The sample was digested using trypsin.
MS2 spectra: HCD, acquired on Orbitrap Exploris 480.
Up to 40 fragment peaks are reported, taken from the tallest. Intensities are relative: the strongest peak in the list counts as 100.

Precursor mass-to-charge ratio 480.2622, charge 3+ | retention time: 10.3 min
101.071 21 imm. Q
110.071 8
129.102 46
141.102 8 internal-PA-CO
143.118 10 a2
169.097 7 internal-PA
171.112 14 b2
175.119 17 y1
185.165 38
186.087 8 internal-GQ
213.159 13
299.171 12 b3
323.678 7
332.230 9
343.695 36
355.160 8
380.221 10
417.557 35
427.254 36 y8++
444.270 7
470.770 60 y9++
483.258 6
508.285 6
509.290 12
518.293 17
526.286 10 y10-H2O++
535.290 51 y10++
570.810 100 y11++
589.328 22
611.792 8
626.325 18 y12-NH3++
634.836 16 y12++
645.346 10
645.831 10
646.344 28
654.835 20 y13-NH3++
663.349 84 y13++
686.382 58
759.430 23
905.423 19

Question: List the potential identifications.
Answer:
  LGQAESPAVSRPAR, secure, 99%
Probably mixed in: IVASTTTKGEEIPAGEKGK, charge 4, m/z 479.76; its peaks: b2 213.159, y3 332.230, y5 518.293, y6 589.328, y7 686.382